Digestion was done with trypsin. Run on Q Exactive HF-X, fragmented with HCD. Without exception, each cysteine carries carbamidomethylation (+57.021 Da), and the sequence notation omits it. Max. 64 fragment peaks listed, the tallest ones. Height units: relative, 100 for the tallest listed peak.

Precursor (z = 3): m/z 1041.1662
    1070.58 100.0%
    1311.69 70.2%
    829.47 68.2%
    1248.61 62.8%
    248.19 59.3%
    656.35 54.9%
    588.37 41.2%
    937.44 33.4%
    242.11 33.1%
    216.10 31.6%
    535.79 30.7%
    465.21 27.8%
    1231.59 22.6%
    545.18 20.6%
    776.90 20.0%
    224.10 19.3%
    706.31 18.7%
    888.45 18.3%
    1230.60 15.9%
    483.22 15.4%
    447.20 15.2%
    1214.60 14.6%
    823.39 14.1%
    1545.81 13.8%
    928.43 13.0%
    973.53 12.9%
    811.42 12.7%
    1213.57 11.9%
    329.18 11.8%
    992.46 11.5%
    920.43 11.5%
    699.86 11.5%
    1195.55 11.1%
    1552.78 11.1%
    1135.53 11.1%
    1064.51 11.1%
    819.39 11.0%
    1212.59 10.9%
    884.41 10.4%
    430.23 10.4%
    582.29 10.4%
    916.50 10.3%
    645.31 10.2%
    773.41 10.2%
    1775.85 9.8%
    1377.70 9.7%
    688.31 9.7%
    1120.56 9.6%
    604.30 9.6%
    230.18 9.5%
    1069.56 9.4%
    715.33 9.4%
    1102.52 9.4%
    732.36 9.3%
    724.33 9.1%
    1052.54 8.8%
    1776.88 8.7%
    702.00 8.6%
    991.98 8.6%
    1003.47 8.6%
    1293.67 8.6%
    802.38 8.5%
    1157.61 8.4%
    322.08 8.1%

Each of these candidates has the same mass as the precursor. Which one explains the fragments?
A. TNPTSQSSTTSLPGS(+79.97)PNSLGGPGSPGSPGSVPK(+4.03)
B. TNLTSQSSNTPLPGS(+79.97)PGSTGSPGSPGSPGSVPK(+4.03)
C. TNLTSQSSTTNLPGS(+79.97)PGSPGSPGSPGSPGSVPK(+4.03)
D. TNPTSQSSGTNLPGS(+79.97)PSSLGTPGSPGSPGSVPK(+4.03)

Which one? C, TNLTSQSSTTNLPGS(+79.97)PGSPGSPGSPGSPGSVPK(+4.03). Matches among the b and y ions: 8 for A, 15 for B, 22 for C and 8 for D.

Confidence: 0.99
Labelled peaks: 216.10: b2; 224.10: internal PGS-H2O; 230.18: y2-H2O; 242.11: internal PGS; 248.19: y2; 322.08: internal PGS(+79.97); 329.18: b3; 430.23: b4; 483.22: internal PGSPGS; 535.79: y12^2; 588.37: y6; 656.35: y15^2; 699.86: y16^2; 715.33: b7-NH3; 732.36: b7; 776.90: y18^2; 811.42: y19-H3PO4^2; 819.39: b8; 829.47: y9; 888.45: y21-H3PO4^2; 916.50: y10; 920.43: b9; 928.43: y21-H2O^2; 937.44: y21^2; 973.53: y11; 1003.47: b10-H2O; 1052.54: y24-H3PO4^2; 1070.58: y12; 1135.53: b11; 1157.61: y13; 1230.60: b12-H2O; 1231.59: b12-NH3; 1248.61: b12; 1293.67: y15-H2O; 1311.69: y15; 1552.78: y18